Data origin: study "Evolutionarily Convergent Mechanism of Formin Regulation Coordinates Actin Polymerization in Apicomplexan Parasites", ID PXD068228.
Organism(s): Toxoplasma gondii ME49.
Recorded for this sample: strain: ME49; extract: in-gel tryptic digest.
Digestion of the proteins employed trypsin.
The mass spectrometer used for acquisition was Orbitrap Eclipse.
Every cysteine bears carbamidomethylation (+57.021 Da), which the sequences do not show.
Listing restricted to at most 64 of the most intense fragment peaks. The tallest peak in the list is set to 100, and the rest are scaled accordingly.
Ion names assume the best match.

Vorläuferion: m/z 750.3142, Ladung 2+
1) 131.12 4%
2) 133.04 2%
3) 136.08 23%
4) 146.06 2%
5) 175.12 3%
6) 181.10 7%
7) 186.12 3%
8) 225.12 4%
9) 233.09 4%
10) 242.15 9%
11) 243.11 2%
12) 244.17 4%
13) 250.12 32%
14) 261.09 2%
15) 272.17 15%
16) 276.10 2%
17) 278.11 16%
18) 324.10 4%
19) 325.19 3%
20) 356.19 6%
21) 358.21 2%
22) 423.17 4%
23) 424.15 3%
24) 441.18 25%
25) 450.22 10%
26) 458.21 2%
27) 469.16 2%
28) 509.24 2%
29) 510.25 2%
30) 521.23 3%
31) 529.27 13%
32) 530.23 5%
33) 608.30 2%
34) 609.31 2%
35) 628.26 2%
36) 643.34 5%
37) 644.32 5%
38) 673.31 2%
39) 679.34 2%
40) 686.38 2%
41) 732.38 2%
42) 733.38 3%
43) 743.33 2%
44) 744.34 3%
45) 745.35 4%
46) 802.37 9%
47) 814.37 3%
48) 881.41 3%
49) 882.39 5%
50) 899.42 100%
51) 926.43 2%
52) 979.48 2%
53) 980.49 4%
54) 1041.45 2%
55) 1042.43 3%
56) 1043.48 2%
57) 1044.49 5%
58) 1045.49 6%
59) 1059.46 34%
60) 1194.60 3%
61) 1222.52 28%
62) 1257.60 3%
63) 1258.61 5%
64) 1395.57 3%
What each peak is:
y_1 +R 175.12
y_2 +P 272.17
y_4 +QE 529.27
y_6 +TD 745.35
y_7 +G 802.37
y_8 +P 899.42
y_8²⁺ 450.22
y_9 +C 1059.46
y_9²⁺ 530.23
y_10 +Y 1222.52
b_2 +NY 278.11
b_3 +Y 441.18
y_8-H2O 881.41
y_8-NH3 882.39
y_9-H2O 1041.45
y_9-NH3 1042.43
y_9-H2O²⁺ 521.23
b_2-NH3 261.09
b_3-H2O 423.17
b_3-NH3 424.15
a_2 250.12
internal YC 324.10
internal PGTDQE 628.26
Imm-C(cam) 133.04
Imm-Y 136.08
Peptide candidates:
- NYYCPGTDQEPR (confident)
Modified residues: only the fixed ones
Precursor error: -0.6 ppm
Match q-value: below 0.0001
From protein: Cysteine repeat modular protein B (TGRH88_015880, A0A7J6KC99)
Location: 5650-5661
Organism: Toxoplasma gondii
Order not fixed by the main ion series: N1-Y2, T7-D8, Q9-E10
Probable co-eluting peptide: LQNVTQAAYSM(ox)QK (2+), giving b_2 242.15, b_3 356.19, y_4 509.24, y_7 814.37, y_9 1043.48